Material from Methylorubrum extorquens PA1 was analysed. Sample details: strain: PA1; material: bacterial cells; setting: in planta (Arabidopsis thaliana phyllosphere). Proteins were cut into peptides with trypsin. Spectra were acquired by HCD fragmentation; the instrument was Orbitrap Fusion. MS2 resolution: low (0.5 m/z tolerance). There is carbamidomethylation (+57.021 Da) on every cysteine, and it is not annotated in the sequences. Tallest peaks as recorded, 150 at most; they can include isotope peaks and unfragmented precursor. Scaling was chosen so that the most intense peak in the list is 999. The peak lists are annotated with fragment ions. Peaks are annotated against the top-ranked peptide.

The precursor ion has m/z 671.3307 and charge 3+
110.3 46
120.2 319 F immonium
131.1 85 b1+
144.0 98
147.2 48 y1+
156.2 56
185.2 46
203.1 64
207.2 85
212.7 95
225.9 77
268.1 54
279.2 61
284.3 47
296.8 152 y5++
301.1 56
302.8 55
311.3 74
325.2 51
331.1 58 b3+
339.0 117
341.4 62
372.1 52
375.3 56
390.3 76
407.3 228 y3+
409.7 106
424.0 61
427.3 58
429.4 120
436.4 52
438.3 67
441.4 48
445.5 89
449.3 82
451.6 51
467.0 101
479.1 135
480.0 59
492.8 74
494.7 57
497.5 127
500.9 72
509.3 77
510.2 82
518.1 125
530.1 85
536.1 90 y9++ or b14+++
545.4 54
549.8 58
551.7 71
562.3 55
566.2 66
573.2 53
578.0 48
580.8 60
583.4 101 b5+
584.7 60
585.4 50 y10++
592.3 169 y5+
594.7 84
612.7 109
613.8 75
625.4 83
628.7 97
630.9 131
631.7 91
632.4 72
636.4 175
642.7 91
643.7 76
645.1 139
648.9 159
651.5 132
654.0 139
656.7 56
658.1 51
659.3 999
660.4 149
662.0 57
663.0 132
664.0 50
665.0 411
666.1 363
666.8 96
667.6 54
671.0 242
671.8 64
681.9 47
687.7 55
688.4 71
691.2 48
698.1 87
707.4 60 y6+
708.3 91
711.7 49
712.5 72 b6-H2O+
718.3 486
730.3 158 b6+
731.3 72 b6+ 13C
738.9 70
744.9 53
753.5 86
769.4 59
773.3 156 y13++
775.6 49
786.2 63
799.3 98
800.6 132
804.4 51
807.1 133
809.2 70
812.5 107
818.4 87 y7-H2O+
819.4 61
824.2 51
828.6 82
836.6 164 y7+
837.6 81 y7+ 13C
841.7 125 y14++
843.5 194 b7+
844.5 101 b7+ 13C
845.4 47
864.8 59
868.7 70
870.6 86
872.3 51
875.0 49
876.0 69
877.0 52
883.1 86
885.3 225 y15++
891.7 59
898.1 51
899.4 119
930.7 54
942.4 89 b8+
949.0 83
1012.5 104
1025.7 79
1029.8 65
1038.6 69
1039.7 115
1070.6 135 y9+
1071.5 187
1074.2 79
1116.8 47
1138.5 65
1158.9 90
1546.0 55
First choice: (carb)-SISHDFLVSFEDGKPYK (fairly confident)
Modified residues: carbamylation on the N-terminus; Theoretical neutral mass: 2010.9687 Da; Precursor error: +0.8 ppm; Explained intensity: 20%; Source protein: MucR family transcriptional regulator (BK022_13620, A0A1S1P548); Position in protein: 72-88; Residues whose order the peaks leave open: S9-F10, G13-K14, P15-Y16